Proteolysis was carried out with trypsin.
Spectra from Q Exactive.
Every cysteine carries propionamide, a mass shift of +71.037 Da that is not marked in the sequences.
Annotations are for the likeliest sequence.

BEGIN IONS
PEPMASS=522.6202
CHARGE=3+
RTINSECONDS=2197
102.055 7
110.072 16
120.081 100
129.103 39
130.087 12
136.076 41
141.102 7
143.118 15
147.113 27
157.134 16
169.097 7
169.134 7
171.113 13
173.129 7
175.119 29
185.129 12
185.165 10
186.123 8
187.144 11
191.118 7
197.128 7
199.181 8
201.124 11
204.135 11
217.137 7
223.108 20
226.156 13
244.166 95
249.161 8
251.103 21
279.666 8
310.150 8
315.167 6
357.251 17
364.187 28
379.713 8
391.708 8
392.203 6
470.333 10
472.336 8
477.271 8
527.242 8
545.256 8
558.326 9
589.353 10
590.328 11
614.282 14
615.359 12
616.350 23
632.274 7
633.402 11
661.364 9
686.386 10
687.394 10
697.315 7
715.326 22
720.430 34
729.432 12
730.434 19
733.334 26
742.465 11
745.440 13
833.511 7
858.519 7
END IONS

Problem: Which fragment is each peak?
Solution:
imm(E): 102.055
y1-H2O: 129.103
y1-NH3: 130.087
imm(Y): 136.076
y1: 147.113
b2-NH3: 169.097
b2: 186.123
y2: 244.166
b3: 315.167
y3: 357.251
internal-LSY: 364.187
y4: 470.333
internal-LSYL: 477.271
b5-H2O: 527.242
b5: 545.256
b6-H2O: 614.282
y5: 633.402
b7-H2O: 715.326
y6: 720.430
b7: 733.334
y7: 833.511

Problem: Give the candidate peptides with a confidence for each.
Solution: {"KGEETSTLSYLLPK": 0.99}
Probable co-eluting peptide: KPVGSFLFAGPTGVGK, charge 3, m/z 521.30; its peaks: y2 204.135, b2 226.156, y6 558.326, b6 616.350, y8 686.386, b7 729.432